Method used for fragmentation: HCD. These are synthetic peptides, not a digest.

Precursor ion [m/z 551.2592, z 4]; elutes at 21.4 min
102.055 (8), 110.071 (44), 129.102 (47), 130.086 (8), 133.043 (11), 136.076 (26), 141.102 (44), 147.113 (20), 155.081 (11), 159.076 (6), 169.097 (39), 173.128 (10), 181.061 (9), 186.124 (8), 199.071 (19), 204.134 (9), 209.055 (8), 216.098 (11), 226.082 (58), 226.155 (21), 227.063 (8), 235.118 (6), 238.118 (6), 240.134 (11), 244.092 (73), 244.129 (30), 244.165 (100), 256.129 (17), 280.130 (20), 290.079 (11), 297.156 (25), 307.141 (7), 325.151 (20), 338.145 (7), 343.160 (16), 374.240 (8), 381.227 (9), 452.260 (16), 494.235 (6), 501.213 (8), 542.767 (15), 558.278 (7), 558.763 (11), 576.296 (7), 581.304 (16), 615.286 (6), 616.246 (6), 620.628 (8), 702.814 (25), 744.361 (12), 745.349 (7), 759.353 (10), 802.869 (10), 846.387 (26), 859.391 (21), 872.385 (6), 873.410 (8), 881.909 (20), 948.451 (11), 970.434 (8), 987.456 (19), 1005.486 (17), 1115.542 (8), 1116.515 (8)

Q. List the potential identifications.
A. ENVPASSLC[Carbamidomethyl]EKQDYEAHPK
ID confidence: 0.99

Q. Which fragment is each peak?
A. a1 at 102.06; imm. H at 110.07; y1-H2O at 129.10; y1-NH3 at 130.09; imm. C(cam) at 133.04; imm. Y at 136.08; internal-PA-CO at 141.10; y1 at 147.11; internal-AS at 159.08; internal-PA at 169.10; a2 at 216.10; b2-H2O at 226.08; y2-H2O at 226.16; b2-NH3 at 227.06; internal-HP at 235.12; internal-PAS-H2O at 238.12; b2 at 244.09; y2 at 244.17; internal-PAS at 256.13; internal-C[Carbamidomethyl]E at 290.08; b3-H2O at 325.15; internal-EAH at 338.15; b3 at 343.16; y3 at 381.23; y4 at 452.26; y8^2 at 494.24; y9^2 at 558.28; y5 at 581.30; y16^3 at 620.63; y11^2 at 702.81; y6 at 744.36; y12^2 at 759.35; y13^2 at 802.87; y14^2 at 846.39; y7 at 859.39; y15^2 at 881.91; y8-NH3 at 970.43; y8 at 987.46; y9 at 1115.54

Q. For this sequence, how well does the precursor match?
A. Theory gives m/z 551.2588; the error is then +0.8 ppm.